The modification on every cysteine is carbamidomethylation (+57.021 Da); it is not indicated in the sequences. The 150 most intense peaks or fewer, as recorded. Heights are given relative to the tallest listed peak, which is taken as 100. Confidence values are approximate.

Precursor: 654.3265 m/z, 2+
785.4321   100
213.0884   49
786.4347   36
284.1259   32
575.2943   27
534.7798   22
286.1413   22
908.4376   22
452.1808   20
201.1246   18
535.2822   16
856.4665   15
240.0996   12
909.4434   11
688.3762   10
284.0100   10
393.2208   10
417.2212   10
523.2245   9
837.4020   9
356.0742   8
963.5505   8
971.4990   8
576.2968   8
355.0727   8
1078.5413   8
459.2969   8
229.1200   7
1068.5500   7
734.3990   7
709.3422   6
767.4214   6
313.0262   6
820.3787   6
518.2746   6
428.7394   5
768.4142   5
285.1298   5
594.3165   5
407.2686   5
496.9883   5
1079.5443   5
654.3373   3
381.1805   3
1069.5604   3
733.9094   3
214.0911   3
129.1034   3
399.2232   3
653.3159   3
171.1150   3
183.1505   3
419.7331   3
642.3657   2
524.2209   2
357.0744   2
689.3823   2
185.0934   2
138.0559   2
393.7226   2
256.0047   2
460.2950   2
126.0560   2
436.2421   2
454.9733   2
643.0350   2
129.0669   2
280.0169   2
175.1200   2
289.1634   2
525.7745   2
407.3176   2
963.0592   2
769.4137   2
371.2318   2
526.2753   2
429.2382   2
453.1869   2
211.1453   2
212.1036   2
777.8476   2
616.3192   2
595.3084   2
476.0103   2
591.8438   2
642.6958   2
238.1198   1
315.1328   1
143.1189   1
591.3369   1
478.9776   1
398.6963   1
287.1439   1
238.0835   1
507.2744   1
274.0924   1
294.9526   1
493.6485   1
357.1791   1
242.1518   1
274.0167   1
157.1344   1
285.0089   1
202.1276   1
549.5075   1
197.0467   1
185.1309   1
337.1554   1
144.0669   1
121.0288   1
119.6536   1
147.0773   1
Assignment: [Gln->pyro-Glu]-QQPDAPLGTGANR (confidence 99%)
PTMs: cyclisation to pyroglutamate on the N-terminus; Molecular formula: C54H86N18O20; Error: +9.1 ppm; Matched intensity: 64%; Cleavages seen: 10 of 12; From protein: Gastrin (GAST, P01350); Position in protein: 28-40; Organism: Homo sapiens; Observed mass: 1306.638 Da
Peak labels: 129.0669 internal GA; 143.1189 internal LG-CO; 171.1150 internal LG; 175.1200 y1; 183.1505 internal PL-CO; 185.0934 internal PD-CO; 211.1453 internal PL; 212.1036 a2; 213.0884 internal PD; 214.0911 internal PD+i; 240.0996 b2; 284.1259 internal PDA; 285.1298 internal PDA+i; 289.1634 y2; 337.1554 b3; 381.1805 internal PDAP; 393.2208 y8²⁺; 393.7226 y8²⁺+i; 417.2212 y4; 419.7331 y9-H2O²⁺; 428.7394 y9²⁺; 429.2382 y9²⁺+i; 452.1808 b4; 453.1869 b4+i; 518.2746 y5; 523.2245 b5; 525.7745 y11-H2O²⁺; 526.2753 y11-H2O²⁺+i; 534.7798 y11²⁺; 535.2822 y11²⁺+i; 575.2943 y6; 576.2968 y6+i; 688.3762 y7; 689.3823 y7+i; 767.4214 y8-H2O; 768.4142 y8-NH3; 769.4137 y8-NH3+i; 785.4321 y8; 786.4347 y8+i; 856.4665 y9; 971.4990 y10; 1068.5500 y11; 1069.5604 y11+i

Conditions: Biological source: Homo sapiens. Precursor fragmentation: HCD.